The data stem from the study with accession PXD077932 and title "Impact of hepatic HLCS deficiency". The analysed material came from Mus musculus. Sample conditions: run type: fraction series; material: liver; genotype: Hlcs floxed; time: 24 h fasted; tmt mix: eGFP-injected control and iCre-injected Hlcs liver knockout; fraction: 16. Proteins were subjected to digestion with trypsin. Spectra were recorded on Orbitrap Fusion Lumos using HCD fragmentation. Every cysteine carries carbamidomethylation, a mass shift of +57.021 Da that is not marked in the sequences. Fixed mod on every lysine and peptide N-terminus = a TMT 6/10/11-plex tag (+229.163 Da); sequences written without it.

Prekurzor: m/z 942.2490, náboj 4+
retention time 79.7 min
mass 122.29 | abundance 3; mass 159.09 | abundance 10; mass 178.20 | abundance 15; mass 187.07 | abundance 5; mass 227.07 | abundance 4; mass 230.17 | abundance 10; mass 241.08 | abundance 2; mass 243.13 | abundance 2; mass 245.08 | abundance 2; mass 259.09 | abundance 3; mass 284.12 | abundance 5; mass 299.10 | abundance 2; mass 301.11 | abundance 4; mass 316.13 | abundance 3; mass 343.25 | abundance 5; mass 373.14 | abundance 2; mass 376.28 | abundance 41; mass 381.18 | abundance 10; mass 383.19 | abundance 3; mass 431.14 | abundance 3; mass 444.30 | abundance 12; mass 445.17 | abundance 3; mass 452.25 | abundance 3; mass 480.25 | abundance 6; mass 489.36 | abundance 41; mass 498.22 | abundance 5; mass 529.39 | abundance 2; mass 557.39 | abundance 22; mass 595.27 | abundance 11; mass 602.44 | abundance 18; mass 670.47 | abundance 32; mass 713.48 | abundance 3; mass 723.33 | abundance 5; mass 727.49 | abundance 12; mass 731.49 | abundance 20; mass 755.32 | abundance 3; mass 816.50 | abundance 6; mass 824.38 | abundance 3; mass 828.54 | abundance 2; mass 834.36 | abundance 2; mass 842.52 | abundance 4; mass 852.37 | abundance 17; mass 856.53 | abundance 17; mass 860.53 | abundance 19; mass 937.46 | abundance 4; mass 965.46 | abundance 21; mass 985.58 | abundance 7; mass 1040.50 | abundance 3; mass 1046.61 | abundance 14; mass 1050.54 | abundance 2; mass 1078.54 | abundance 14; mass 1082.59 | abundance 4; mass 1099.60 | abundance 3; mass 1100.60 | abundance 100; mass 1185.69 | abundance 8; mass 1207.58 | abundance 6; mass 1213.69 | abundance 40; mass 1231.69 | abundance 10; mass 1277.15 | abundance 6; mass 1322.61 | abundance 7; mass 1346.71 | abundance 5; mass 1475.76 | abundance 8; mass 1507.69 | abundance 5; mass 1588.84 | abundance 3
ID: LTIIGEEDLPPGEVDQELIEDGQWEEILK
Confidence in the match: 99%
Mods: only the fixed ones | Molecular formula: C163[13C]8H271N35[15N]2O57 | Calculated monoisotopic mass: 3764.9654 Da | Precursor error: +0.4 ppm | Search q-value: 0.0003 | From protein: 3'(2'),5'-bisphosphate nucleotidase 1 (Bpnt1, Q9Z0S1) | Protein positions: 69-97 | Neutral mass: 3764.967 Da | Order taken from the database: P10-L18, G22-Q23
Marked peaks:
m/z 1100.60: b8
m/z 489.36: y2
m/z 376.28: y1
m/z 1213.69: b9
m/z 670.47: b4
m/z 557.39: b3
m/z 731.49: y4
m/z 860.53: y5
m/z 602.44: y3
m/z 856.53: b6
m/z 1046.61: y6
m/z 444.30: b2
m/z 727.49: b5
m/z 595.27: internal-PPGEVD
m/z 230.17: intact tag
m/z 159.09: imm(W)
m/z 381.18: internal-PPGE
m/z 1231.69: y8
m/z 1185.69: a9
m/z 1475.76: y10
m/z 985.58: b7
m/z 480.25: internal-PPGEV
m/z 1277.15: y20^2
m/z 187.07: internal-GE
m/z 343.25: b1
m/z 498.22: internal-PGEVD
m/z 284.12: internal-PGE
m/z 1346.71: y9
m/z 842.52: y5-H2O
m/z 301.11: internal-DGQ
m/z 1082.59: b8-H2O
m/z 227.07: internal-ED-H2O
m/z 431.14: internal-GEED
m/z 445.17: internal-WEE
m/z 713.48: y4-H2O
m/z 383.19: internal-PGEV
m/z 1588.84: y11
m/z 259.09: internal-EE
m/z 316.13: internal-WE
m/z 241.08: internal-EE-H2O
m/z 373.14: internal-DQE
m/z 243.13: internal-EL
m/z 828.54: a6
m/z 245.08: internal-ED
m/z 529.39: a3